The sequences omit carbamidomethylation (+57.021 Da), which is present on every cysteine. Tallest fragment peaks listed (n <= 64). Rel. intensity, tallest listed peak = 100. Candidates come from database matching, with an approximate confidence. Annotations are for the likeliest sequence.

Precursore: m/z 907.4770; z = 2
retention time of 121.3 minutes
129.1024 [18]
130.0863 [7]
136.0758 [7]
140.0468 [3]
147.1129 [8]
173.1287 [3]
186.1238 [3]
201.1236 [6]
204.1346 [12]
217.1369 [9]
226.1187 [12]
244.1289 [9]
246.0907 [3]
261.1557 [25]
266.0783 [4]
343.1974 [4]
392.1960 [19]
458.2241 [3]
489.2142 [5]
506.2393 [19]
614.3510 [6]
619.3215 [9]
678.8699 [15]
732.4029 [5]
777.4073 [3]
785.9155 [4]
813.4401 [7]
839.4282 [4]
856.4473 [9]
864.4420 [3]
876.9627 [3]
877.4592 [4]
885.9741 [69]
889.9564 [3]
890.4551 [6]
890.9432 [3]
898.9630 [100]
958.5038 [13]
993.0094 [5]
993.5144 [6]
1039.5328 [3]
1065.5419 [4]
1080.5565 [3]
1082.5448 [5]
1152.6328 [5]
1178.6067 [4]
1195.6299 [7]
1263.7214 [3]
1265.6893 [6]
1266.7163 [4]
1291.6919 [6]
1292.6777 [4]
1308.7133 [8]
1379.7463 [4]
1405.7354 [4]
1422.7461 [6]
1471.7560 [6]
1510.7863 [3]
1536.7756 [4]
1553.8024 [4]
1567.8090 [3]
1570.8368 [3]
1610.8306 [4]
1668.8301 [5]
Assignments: 147.1129 = y1 +K | 204.1346 = y2 +G | 261.1557 = y3 +G | 392.1960 = y4 +M | 506.2393 = y5 +N | 619.3215 = y6 +I | 732.4029 = y7 +I | 958.5038 = y9 +PE | 614.3510 = y11++ +LR | 678.8699 = y12++ +E | 1471.7560 = y13 +D | 1570.8368 = y14 +V | 785.9155 = y14++ | 244.1289 = b2 +[Carbamyl]-SL | 343.1974 = b3 +V | 458.2241 = b4 +D | 856.4473 = b7 +ELR | 1082.5448 = b9 +PE | 1195.6299 = b10 +I | 1308.7133 = b11 +I | 1422.7461 = b12 +N | 1553.8024 = b13 +M | 777.4073 = b13++ | 1610.8306 = b14 +G | 129.1024 = y1-H2O | 130.0863 = y1-NH3 | 186.1238 = y2-H2O | 489.2142 = y5-NH3 | 226.1187 = b2-H2O | 839.4282 = b7-NH3 | 1178.6067 = b10-NH3 | 1291.6919 = b11-NH3 | 1405.7354 = b12-NH3 | 1536.7756 = b13-NH3 | 898.9630 = p-NH3++ | 246.0907 = int NM
ID: [Carbamyl]-SLVDELRPEIINMGGK
Confidence: 0.80
Observed mass: 1812.939 Da

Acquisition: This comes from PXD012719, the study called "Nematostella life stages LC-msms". Origin (species): Nematostella vectensis. Protease used: trypsin. The measurements used Q Exactive as the mass spectrometer and HCD for fragmentation.